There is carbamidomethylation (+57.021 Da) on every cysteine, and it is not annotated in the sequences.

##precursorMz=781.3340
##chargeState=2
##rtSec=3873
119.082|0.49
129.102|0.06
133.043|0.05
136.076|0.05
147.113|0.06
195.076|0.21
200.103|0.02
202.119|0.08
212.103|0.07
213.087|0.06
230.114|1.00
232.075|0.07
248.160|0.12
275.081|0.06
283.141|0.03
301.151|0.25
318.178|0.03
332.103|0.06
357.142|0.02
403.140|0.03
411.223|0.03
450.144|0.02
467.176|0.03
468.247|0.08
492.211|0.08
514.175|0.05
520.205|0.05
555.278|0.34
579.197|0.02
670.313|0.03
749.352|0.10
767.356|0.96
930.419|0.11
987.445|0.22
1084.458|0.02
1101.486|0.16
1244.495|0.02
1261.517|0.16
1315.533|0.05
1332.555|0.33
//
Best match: TQACNGYPDSGYTK
Assignment confidence: near certain
Elemental formula: C65H96N18O25S
Error: +1.3 ppm
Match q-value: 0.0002
Taxon: Caenorhabditis elegans
Order not shown by the fragments: T1-Q2, P8-D9
Ion assignments: 129.102 [y(1)-H2O]; 133.043 [imm C(cam)]; 136.076 [imm Y]; 147.113 [y(1)]; 200.103 [int. QA]; 202.119 [a(2)]; 212.103 [b(2)-H2O]; 213.087 [b(2)-NH3]; 230.114 [b(2)]; 232.075 [int. AC]; 248.160 [y(2)]; 275.081 [int. CN]; 283.141 [b(3)-H2O]; 301.151 [b(3)]; 332.103 [int. CNG]; 357.142 [int. PDSG]; 403.140 [int. ACNG]; 411.223 [y(3)]; 468.247 [y(4)]; 520.205 [int. PDSGY]; 555.278 [y(5)]; 749.352 [y(7)-H2O]; 767.356 [y(7)]; 930.419 [y(8)]; 987.445 [y(9)]; 1084.458 [y(10)-NH3]; 1101.486 [y(10)]; 1244.495 [y(11)-NH3]; 1261.517 [y(11)]; 1315.533 [y(12)-NH3]; 1332.555 [y(12)]

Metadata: Sample organism: Caenorhabditis elegans. Conditions of this sample: material: whole animals, neuronal proteins labelled by TurboID; genotype: pkc-1(nj3) loss of function; pan-neuronal TurboID; time: young adult; extract: streptavidin-enriched proteins, total peptides. Proteins were proteolysed with trypsin. The fragmentation method was HCD, and the measurements were made on Q Exactive HF.